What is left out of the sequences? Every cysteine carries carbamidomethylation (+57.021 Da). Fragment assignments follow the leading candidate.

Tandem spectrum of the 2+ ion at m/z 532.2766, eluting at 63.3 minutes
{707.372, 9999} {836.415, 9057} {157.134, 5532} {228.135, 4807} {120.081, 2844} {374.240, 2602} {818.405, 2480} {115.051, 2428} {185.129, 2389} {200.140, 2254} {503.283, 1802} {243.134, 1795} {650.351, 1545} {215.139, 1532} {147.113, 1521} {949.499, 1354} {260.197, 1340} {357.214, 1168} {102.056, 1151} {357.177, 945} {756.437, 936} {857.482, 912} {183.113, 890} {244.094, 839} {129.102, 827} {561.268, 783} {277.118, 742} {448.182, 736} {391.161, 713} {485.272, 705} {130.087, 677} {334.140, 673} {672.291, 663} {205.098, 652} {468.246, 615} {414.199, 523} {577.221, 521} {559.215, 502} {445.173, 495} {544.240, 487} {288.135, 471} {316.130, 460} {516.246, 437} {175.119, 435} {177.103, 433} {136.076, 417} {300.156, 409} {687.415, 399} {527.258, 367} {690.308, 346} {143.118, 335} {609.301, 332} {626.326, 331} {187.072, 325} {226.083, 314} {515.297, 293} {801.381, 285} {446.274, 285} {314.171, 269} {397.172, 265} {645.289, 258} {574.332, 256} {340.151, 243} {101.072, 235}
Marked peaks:
374.24 → y4
503.28 → y5 +E
650.35 → y6 +F
707.37 → y7 +G
836.42 → y8 +E
949.50 → y9 +I
228.14 → b2 +NI
357.18 → b3 +E
414.20 → b4 +G
561.27 → b5 +F
690.31 → b6 +E
357.21 → y4-NH3
485.27 → y5-H2O
818.41 → y8-H2O
340.15 → b3-NH3
397.17 → b4-NH3
544.24 → b5-NH3
200.14 → a2
177.10 → int(GF-CO)
187.07 → int(EG)
205.10 → int(GF)
215.14 → int(IE-CO)
243.13 → int(IE)
277.12 → int(FE)
300.16 → int(IEG)
316.13 → int(EGF-H2O)
334.14 → int(EGF)
391.16 → int(GFEG)
102.06 → imm E
120.08 → imm F
Best match: NIEGFEGKLG [tentative]; NIGEFEGKLG [doubtful]

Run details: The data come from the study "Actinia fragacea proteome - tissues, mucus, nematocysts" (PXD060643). The sample derives from Actinia fragacea. The sample: extract: SDT buffer protein extract, trypsin digest. enzyme=trypsin. Note that the data were acquired on Q Exactive HF with HCD fragmentation.